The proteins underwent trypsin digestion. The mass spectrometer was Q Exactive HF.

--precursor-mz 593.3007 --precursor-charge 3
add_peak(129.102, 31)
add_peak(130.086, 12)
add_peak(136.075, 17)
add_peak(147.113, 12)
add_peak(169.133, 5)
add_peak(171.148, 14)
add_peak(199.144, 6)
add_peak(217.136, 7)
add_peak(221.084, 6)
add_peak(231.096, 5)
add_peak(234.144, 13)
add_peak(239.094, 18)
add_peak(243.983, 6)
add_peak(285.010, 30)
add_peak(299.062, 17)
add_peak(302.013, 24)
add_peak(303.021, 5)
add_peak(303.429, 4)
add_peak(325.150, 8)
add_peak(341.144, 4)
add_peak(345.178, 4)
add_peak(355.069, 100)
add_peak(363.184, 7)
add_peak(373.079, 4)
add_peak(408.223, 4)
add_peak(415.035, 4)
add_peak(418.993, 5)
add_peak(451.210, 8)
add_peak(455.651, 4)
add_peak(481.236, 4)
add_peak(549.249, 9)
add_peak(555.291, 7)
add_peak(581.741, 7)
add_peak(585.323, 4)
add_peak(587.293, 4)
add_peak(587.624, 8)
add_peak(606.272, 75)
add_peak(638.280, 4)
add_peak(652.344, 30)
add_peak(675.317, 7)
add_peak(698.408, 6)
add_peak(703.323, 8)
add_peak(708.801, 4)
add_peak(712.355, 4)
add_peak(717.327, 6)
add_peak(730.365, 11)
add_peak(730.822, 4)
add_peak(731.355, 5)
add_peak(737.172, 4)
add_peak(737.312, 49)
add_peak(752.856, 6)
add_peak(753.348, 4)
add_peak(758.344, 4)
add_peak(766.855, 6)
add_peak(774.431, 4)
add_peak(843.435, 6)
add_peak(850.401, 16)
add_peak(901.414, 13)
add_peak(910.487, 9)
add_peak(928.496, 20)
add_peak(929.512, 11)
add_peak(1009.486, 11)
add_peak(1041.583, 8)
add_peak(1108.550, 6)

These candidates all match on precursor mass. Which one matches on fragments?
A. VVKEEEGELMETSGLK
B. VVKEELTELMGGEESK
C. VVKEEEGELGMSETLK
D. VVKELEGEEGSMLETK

Answer: B
Match counts for b and y ions: 4 for A, 12 for B, 3 for C and 3 for D.

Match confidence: 99%
Matched peaks: 606.272 y6, 737.312 y7, 129.102 y1-H2O, 928.496 b8, 850.401 y8, 171.148 a2, 234.144 y2, 130.086 y1-NH3, 147.113 y1, 910.487 b8-H2O, 549.249 y5, 587.624 prec-NH3+++, 1041.583 b9, 363.184 y3, 717.327 y13-H2O++, 698.408 b6, 199.144 b2, 587.293 prec-H2O+++, 345.178 y3-H2O, 585.323 b5